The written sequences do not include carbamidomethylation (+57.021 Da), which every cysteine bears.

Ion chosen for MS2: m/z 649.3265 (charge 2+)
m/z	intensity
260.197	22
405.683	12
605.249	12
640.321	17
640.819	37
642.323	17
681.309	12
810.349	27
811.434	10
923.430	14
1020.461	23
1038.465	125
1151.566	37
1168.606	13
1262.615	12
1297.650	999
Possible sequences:
#1 ESNRGHELDLK | 0.99
Intensity explained: 97%
Backbone bonds with an ion: 7 of 10
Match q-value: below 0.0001
Measured neutral mass: 1296.638 Da
Order taken from the database: S2-R4, G5-H6
Annotation:
y2 260.197
b7^2 405.683
prec-H2O^2 640.321
prec-NH3^2 640.819
b6 681.309
b7 810.349
y7 811.434
b8 923.430
b9-H2O 1020.461
b9 1038.465
b10 1151.566
y10 1168.606
prec 1297.650

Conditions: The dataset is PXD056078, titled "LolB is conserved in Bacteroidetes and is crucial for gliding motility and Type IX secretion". Source species: Flavobacterium johnsoniae. The sample was digested using trypsin. Tandem mass spectra were obtained on timsTOF Pro.